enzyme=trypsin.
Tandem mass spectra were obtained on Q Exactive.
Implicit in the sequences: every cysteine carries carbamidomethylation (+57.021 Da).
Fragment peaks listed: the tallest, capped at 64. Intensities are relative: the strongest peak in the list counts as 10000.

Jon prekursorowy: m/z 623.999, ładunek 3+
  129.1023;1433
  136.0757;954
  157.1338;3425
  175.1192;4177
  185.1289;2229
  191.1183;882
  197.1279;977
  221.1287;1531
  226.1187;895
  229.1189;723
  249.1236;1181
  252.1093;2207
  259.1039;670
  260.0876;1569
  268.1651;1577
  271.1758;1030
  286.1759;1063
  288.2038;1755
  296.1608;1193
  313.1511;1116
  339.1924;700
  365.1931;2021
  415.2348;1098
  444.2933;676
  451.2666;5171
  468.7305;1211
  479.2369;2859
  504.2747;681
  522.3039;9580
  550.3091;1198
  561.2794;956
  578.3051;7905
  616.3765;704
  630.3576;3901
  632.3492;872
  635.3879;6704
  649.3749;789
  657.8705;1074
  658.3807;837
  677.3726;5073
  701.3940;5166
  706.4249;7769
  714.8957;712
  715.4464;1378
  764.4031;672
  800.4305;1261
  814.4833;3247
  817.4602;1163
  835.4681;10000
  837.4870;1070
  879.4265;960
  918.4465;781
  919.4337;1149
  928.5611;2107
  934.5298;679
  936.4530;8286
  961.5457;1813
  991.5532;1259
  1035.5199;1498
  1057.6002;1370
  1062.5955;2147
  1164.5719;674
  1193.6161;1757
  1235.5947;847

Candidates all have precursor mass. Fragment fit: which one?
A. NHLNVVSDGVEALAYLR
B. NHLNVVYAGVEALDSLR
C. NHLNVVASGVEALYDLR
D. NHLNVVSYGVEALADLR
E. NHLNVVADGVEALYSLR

The answer is A, NHLNVVSDGVEALAYLR. Compare the matched b and y ions: 23 for A, 9 for B, 9 for C, 11 for D and 10 for E.

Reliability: firm
Ion assignments: [(136.08, "immonium Y"), (175.12, "y_1"), (229.12, "int(VE)"), (252.11, "b_2"), (260.09, "int(SDG)"), (271.18, "y_2-NH3"), (288.20, "y_2"), (339.19, "b_6 2+"), (365.19, "b_3"), (451.27, "y_3"), (468.73, "b_9 2+"), (479.24, "b_4"), (522.30, "y_4"), (550.31, "a_5"), (561.28, "b_5-NH3"), (578.31, "b_5"), (635.39, "y_5"), (649.37, "a_6"), (677.37, "b_6"), (706.42, "y_6"), (764.40, "b_7"), (817.46, "y_7-H2O"), (835.47, "y_7"), (879.43, "b_8"), (918.45, "b_9-H2O"), (919.43, "b_9-NH3"), (934.53, "y_8"), (936.45, "b_9"), (991.55, "y_9"), (1035.52, "b_10"), (1164.57, "b_11"), (1193.62, "y_11"), (1235.59, "b_12")]
Likely also present: AITFLAGEVGIR (2+, m/z 623.86): b_2 185.13, b_3 286.18, y_4 444.29, y_6 630.36, y_7 701.39, y_8 814.48, y_9 961.55, y_10 1062.60